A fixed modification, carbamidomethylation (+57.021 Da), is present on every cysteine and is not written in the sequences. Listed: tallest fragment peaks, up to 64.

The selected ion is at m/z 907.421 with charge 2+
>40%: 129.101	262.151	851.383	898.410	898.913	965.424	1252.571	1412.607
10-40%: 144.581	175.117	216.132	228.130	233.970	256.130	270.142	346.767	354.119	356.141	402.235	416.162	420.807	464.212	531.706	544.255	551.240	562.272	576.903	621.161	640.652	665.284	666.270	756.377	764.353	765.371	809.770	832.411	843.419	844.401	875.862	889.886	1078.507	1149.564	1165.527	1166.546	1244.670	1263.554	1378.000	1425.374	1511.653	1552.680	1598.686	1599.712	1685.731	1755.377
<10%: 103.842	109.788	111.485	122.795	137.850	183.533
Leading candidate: KSSVCSSLNSVNSSDSR
Reliability: 0.99
Chemical formula: C69H120N24O31S; Monoisotopic mass: 1812.8272 Da; Share of listed intensity explained: 61%; Neutral mass: 1812.827 Da
Labelled peaks: 262.151 y2 | 1412.607 y13 | 1252.571 y12 | 898.913 precursor-NH3++ | 898.410 precursor-H2O++ | 965.424 y9 | 851.383 y8 | 1165.527 y11 | 665.284 y6 | 551.240 y5 | 1078.507 y10 | 1552.680 b15 | 1685.731 y16 | 1511.653 y14 | 1598.686 y15 | 464.212 y4 | 175.117 y1 | 764.353 y7 | 544.255 b5-H2O | 1149.564 b11 | 562.272 b5 | 216.132 b2 | 402.235 b4

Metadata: Fragmented by HCD. These are synthetic peptides, not a digest.